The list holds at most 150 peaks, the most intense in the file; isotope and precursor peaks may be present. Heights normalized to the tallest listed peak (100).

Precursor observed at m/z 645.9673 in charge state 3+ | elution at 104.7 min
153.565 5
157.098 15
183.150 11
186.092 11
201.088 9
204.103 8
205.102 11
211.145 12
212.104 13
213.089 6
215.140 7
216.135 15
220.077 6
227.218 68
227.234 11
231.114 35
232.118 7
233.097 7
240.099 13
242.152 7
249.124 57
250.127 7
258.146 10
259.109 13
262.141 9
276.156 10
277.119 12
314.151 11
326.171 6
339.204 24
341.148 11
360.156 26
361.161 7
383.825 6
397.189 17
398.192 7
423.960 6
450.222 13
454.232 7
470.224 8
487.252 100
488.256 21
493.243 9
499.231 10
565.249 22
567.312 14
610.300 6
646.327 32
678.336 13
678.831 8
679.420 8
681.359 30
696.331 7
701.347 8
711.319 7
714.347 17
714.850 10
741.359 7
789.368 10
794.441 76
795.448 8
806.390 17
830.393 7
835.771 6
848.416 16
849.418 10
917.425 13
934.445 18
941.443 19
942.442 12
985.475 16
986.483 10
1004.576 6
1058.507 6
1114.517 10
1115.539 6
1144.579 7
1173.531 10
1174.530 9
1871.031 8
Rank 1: EFTMAEIEHFVDPNEK (prob. 99%)
Precursor error: +4.1 ppm
Backbone bonds with an ion: 8 of 15
Organism: Danio rerio
Measured neutral mass: 1934.880 Da
Annotation: a2 = 249.124 | a2 13C = 250.127 | y2-H2O = 258.146 | b2-H2O = 259.109 | y2 = 276.156 | b2 = 277.119 | int PNE = 341.148 | b3-H2O = 360.156 | b3-H2O 13C = 361.161 | y4-NH3 = 470.224 | y4 = 487.252 | y4 13C = 488.256 | y8++ = 493.243 | int HFVD = 499.231 | y6 = 701.347 | y12++ = 714.347 | y12++ 13C = 714.850 | y14++ = 830.393 | y7 = 848.416 | y7 13C = 849.418 | y8 = 985.475 | y8 13C = 986.483 | y9 = 1114.517
Probable second peptide in the scan: DPLQLNLPIQQIDTSKD [z=3] - b2 = 213.089 | y2 = 262.141 | b3 = 326.171 | y4 = 450.222 | b4 = 454.232 | y5 = 565.249 | b5 = 567.312 | y6 = 678.336 | b6 = 681.359 | b7 = 794.441 | y7 = 806.390 | y8 = 934.445 | b9 = 1004.576 | y10 = 1144.579

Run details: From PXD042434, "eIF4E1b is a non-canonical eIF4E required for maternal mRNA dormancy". Organism: Danio rerio. Proteins were proteolysed with trypsin. Fragment ions were generated by HCD.